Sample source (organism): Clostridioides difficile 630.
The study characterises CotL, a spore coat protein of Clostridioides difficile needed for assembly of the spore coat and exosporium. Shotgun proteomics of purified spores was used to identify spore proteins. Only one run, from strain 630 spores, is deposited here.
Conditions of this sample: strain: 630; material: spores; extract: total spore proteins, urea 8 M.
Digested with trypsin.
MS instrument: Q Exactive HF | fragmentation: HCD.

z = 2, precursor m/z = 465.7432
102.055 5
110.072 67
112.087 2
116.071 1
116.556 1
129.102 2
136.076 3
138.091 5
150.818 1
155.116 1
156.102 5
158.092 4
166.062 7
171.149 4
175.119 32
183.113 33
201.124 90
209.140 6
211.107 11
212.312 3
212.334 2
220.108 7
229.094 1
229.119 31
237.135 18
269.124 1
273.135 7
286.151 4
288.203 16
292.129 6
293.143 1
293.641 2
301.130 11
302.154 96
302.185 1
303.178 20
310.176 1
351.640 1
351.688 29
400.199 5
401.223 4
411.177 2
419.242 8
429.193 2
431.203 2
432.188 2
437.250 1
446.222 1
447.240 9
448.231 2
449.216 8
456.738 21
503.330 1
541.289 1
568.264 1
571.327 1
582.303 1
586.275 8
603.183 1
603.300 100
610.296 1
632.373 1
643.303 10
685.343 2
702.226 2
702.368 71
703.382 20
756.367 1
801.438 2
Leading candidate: EVVHYQR
Certainty: 99%
Molecular formula: C41H63N13O12 | Monoisotopic mass: 929.4719 Da | Intensity explained: 82% | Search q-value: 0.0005 | Source protein: Spore-coat protein, manganese catalase (cotCB, Q189E4) | Species: Clostridioides difficile
Ions assigned: y4+ = 603.300, y4++ = 302.154, a2+ = 201.124, y5+ = 702.368, H immonium = 110.072, y1+ = 175.119, b2+ = 229.119, y5++ = 351.688, precursor-H2O++ = 456.738, y2+ = 303.178, internal-VH = 237.135, b2-H2O+ = 211.107, internal-HY = 301.130, b4-H2O+ = 447.240, y4-NH3+ = 586.275, y3-NH3+ = 449.216, internal-HY-CO = 273.135, internal-VH-CO = 209.140, internal-YQ = 292.129, a1+ = 102.055, internal-VHY = 400.199, y6++ = 401.223, y1-NH3+ = 158.092, y2-NH3+ = 286.151, Y immonium = 136.076, y3-H2O+ = 448.231, y6+ = 801.438, y5-NH3+ = 685.343, y4-NH3++ = 293.641, R-NH3 immonium = 112.087, b5-H2O+ = 610.296, b6+ = 756.367, b3-H2O+ = 310.176